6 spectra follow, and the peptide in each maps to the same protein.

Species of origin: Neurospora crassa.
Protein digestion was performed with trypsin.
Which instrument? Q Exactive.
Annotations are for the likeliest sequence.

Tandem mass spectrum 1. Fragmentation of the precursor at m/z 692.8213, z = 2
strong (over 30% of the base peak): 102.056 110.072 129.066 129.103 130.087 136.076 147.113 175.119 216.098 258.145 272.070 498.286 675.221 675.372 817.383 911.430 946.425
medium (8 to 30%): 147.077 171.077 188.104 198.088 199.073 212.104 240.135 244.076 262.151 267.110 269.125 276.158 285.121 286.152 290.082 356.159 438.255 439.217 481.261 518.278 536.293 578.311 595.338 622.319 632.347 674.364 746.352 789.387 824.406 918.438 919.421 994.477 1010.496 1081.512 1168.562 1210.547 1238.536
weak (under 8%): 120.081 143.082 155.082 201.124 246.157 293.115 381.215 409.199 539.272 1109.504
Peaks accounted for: 102.056 [a1] | 120.081 [imm F] | 129.103 [y1-18] | 130.087 [y1-17] | 136.076 [imm Y] | 147.113 [y1] | 258.145 [y2-18] | 269.125 [b2-17] | 276.158 [y2] | 286.152 [b2] | 409.199 [b7^2] | 439.217 [y3] | 746.352 [b6] | 789.387 [a7] | 817.383 [b7] | 918.438 [a8] | 946.425 [b8] | 1109.504 [b9] | 1210.547 [a10] | 1238.536 [b10]
Proposed peptide: ERFPSEAEYEK
Chance of being right: 0.99

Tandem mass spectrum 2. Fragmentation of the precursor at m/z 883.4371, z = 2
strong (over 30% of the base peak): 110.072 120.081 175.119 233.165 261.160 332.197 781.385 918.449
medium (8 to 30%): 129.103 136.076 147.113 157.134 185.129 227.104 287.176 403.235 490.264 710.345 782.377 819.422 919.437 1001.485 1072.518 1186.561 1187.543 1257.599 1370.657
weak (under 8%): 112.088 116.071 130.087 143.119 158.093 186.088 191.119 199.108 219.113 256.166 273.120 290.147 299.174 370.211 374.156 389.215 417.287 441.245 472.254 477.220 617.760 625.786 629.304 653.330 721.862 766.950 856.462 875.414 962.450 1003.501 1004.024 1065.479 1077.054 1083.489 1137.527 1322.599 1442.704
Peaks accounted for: 110.072 [imm H] | 112.088 [imm R-17] | 120.081 [imm F] | 136.076 [imm Y] | 157.134 [int. AI-28] | 158.093 [y1-17] | 175.119 [y1] | 185.129 [int. AI] | 186.088 [int. AN] | 191.119 [int. FA-28] | 219.113 [int. FA] | 233.165 [a2] | 256.166 [int. AIA] | 261.160 [b2] | 273.120 [y2-17] | 290.147 [y2] | 299.174 [int. IAN] | 332.197 [b3] | 370.211 [int. AIAN] | 389.215 [y3] | 403.235 [int. FAIA] | 472.254 [y4-18] | 490.264 [y4] | 625.786 [y11^2] | 653.330 [y5] | 710.345 [y6] | 781.385 [y7] | 918.449 [y8] | 1001.485 [y9-64] | 1065.479 [y9] | 1072.518 [y10-64] | 1186.561 [y11-64] | 1257.599 [y12-64]
Proposed peptide: LFAIANAM(ox)HAGYTVDR
Chance of being right: 0.98

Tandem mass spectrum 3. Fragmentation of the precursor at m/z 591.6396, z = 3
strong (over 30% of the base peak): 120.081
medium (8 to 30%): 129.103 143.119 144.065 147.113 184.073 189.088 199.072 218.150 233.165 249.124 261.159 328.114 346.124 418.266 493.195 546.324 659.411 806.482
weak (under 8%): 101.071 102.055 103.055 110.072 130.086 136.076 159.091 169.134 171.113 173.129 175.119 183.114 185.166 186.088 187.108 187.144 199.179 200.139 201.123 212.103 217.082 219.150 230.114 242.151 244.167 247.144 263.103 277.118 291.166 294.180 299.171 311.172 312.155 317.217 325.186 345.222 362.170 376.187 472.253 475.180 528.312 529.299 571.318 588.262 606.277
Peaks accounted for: 101.071 [imm Q] | 102.055 [imm E] | 120.081 [imm F] | 129.103 [y1-18] | 130.086 [y1-17] | 143.119 [int. VA-28] | 147.113 [y1] | 171.113 [int. VA] | 189.088 [a2] | 199.072 [b2-18] | 200.139 [y2-18] | 201.123 [y2-17] | 212.103 [int. QT-18] | 217.082 [b2] | 218.150 [y2] | 219.150 [int. VF-28] | 230.114 [int. QT] | 233.165 [int. FL-28] | 242.151 [int. IQ] | 247.144 [int. VF] | 249.124 [int. EF-28] | 261.159 [int. FL] | 263.103 [int. FD] | 277.118 [int. EF] | 317.217 [y3] | 328.114 [b3-18] | 346.124 [b3] | 362.170 [int. FDV] | 376.187 [int. LFD] | 418.266 [y4] | 475.180 [b4-18] | 493.195 [b4] | 528.312 [y5-18] | 529.299 [y5-17] | 546.324 [y5] | 588.262 [b5-18] | 606.277 [b5] | 659.411 [y6] | 806.482 [y7]
Proposed peptide: DTEFLFDVFIQTVAK
Chance of being right: 0.99

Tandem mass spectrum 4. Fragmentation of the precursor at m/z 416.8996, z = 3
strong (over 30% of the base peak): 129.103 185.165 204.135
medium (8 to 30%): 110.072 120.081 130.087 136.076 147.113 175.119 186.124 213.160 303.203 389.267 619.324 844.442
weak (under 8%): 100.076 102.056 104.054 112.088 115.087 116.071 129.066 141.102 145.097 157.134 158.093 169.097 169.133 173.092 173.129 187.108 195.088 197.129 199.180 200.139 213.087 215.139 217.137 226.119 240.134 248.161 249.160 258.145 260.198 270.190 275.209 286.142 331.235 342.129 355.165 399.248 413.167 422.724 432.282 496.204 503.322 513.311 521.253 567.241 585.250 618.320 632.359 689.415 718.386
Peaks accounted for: 102.056 [imm E] | 129.103 [y1-18] | 130.087 [y1-17] | 136.076 [imm Y] | 147.113 [y1] | 249.160 [a2] | 260.198 [y2] | 331.235 [y3] | 422.724 [y8^2] | 432.282 [y4] | 503.322 [y5] | 632.359 [y6] | 844.442 [y8]
Proposed peptide: LYKPDEATALK
Chance of being right: 0.99

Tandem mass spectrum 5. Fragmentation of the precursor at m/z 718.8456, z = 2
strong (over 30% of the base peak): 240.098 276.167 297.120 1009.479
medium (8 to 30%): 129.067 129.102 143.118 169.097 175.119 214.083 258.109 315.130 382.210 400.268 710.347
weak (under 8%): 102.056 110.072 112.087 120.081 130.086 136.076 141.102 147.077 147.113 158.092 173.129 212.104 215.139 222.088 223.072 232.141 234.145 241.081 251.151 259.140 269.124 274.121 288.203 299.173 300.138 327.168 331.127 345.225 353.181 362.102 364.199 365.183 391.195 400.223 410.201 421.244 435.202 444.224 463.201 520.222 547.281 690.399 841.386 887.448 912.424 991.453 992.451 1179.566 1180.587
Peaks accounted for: 102.056 [a1] | 112.087 [imm R-17] | 136.076 [imm Y] | 141.102 [int. PA-28] | 158.092 [y1-17] | 169.097 [int. PA] | 175.119 [y1] | 240.098 [b2-18] | 241.081 [b2-17] | 258.109 [b2] | 259.140 [y2-17] | 276.167 [y2] | 297.120 [b3-18] | 299.173 [int. QGI] | 300.138 [int. PAM] | 315.130 [b3] | 391.195 [y3] | 410.201 [b4-18] | 463.201 [int. PAMY] | 520.222 [int. PAMYG] | 547.281 [y5] | 710.347 [y6] | 841.386 [y7] | 912.424 [y8] | 992.451 [y9-17] | 1009.479 [y9]
Proposed peptide: EQGIPAMYGVDTR
Chance of being right: 0.99

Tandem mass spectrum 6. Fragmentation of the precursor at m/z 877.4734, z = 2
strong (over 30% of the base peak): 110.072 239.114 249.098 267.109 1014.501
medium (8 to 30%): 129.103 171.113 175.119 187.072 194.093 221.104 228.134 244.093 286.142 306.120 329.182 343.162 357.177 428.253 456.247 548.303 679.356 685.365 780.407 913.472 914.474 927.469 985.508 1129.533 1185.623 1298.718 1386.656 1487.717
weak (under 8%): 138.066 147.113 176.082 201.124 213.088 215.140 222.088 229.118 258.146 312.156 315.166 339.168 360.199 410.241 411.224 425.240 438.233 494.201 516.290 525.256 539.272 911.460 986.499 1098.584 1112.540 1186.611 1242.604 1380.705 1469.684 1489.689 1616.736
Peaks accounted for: 110.072 [imm H] | 129.103 [y1-18] | 147.113 [y1] | 171.113 [b2] | 228.134 [b3] | 244.093 [int. GGE] | 258.146 [y2-17] | 286.142 [int. GEV] | 315.166 [int. SVQ] | 329.182 [a4] | 339.168 [b4-18] | 343.162 [int. GGEV] | 357.177 [b4] | 428.253 [a5] | 438.233 [b5-18] | 456.247 [b5] | 548.303 [y5] | 685.365 [y6] | 914.474 [y8] | 985.508 [y9] | 1098.584 [y10] | 1185.623 [y11] | 1298.718 [y12] | 1380.705 [b14]
Proposed peptide: LGGEVISIATQHSSVQK
Chance of being right: 0.99

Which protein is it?
Multifunctional protein pyr-3 (pyr-3, Q7S8A6).